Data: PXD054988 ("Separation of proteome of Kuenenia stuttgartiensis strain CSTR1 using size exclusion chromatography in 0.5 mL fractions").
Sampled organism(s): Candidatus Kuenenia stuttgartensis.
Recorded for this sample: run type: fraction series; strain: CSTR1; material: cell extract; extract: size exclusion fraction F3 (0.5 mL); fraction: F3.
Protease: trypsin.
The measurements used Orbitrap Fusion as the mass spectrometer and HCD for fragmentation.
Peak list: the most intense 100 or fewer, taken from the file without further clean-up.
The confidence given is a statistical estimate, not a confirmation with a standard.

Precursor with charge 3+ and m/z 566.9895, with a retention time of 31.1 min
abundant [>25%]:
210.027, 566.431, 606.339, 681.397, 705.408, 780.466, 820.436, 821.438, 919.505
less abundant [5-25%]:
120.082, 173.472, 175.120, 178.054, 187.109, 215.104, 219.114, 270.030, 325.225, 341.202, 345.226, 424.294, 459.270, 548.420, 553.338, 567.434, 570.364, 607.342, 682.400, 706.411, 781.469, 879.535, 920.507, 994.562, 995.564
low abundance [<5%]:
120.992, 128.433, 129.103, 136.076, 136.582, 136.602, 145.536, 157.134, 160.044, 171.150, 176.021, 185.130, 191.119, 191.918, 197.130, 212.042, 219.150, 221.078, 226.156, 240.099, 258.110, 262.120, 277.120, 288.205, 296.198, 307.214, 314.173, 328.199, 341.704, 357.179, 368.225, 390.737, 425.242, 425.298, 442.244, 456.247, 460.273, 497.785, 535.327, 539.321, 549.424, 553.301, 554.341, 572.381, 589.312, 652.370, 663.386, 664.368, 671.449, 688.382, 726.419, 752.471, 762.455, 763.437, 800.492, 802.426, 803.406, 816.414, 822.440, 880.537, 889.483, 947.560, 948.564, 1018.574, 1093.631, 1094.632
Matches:
1. KPVVEQVVDVFNGIR 99%
Monoisotopic mass: 1697.9465 Da
Precursor mass error: +0.1 ppm
Organism: Kuenenia stuttgartiensis
Assignments: 120.082 -> immonium F, 175.120 -> y1, 187.109 -> int(VD-28), 197.130 -> int(PV), 215.104 -> int(VD), 226.156 -> b2, 240.099 -> int(EQ-18), 258.110 -> int(EQ), 262.120 -> int(FN), 288.205 -> y2, 296.198 -> int(PVV), 307.214 -> b3-18, 314.173 -> int(VVD), 325.225 -> b3, 328.199 -> y3-17, 341.202 -> b6^2, 341.704 -> b6^2 iso1, 345.226 -> y3, 357.179 -> int(VEQ), 390.737 -> b7^2, 424.294 -> b4, 425.242 -> int(PVVE), 425.298 -> b4 iso1, 442.244 -> y4-17, 456.247 -> int(VVEQ), 459.270 -> y4, 460.273 -> y4 iso1, 497.785 -> b9^2, 535.327 -> b5-18, 553.301 -> int(PVVEQ), 553.338 -> b5, 554.341 -> b5 iso1, 589.312 -> y5-17, 606.339 -> y5, 607.342 -> y5 iso1, 652.370 -> int(PVVEQV), 663.386 -> b6-18, 664.368 -> b6-17, 681.397 -> b6, 682.400 -> b6 iso1, 688.382 -> y6-17, 705.408 -> y6, 706.411 -> y6 iso1, 752.471 -> a7, 762.455 -> b7-18, 763.437 -> b7-17, 780.466 -> b7, 781.469 -> b7 iso1, 802.426 -> y7-18, 803.406 -> y7-17, 820.436 -> y7, 821.438 -> y7 iso1, 822.440 -> y7 iso2, 879.535 -> b8, 880.537 -> b8 iso1, 919.505 -> y8, 920.507 -> y8 iso1, 994.562 -> b9, 995.564 -> b9 iso1, 1018.574 -> y9, 1093.631 -> b10, 1094.632 -> b10 iso1